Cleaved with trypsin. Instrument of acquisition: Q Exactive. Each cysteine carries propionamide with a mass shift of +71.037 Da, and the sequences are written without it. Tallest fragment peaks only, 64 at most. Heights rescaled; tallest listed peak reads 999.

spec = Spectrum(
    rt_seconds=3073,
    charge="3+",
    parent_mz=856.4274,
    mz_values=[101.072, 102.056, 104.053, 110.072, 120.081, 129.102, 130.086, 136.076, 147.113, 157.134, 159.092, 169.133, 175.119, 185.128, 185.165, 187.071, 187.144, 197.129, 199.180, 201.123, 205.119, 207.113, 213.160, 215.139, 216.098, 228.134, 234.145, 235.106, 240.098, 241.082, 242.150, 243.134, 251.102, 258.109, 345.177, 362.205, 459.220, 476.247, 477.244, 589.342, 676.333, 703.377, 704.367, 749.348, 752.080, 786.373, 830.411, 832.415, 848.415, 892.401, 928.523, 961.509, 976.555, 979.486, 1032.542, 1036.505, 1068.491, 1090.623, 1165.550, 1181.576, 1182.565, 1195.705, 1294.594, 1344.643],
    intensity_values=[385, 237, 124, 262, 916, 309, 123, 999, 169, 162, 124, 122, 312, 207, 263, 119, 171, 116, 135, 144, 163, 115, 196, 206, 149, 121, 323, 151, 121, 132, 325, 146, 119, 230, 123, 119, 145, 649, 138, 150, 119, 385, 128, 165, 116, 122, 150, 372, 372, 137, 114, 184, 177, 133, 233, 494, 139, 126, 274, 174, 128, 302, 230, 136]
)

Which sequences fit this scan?
1. FSSQGEIVLALQEEGFENINQSK - 99%

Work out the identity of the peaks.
{"Imm-Q": 101.072, "Imm-E": 102.056, "Imm-F": 120.081, "y1-H2O": 129.102, "y1-NH3": 130.086, "y1": 147.113, "internal LA-CO": 157.134, "internal LA": 185.128, "internal IV-CO": 185.165, "internal GE": 187.071, "a2": 207.113, "internal IV": 213.160, "internal EI-CO": 215.139, "internal SQ": 216.098, "internal NI": 228.134, "y2": 234.145, "b2": 235.106, "internal QE-H2O": 240.098, "internal LQ": 242.150, "internal EI": 243.134, "internal QE": 258.109, "y3-NH3": 345.177, "y3": 362.205, "y4-NH3": 459.220, "y4": 476.247, "y6": 703.377, "b7": 749.348, "b8-H2O": 830.411, "y7": 832.415, "b8": 848.415, "b9": 961.509, "y8": 979.486, "b10": 1032.542, "y9": 1036.505, "y10": 1165.550, "y11": 1294.594}

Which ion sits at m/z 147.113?
It is y1 at m/z 147.113: the last residue (K), charge 1+.

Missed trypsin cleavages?
Missed sites: 0.

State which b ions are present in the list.
b2, b7, b8, b9 and b10.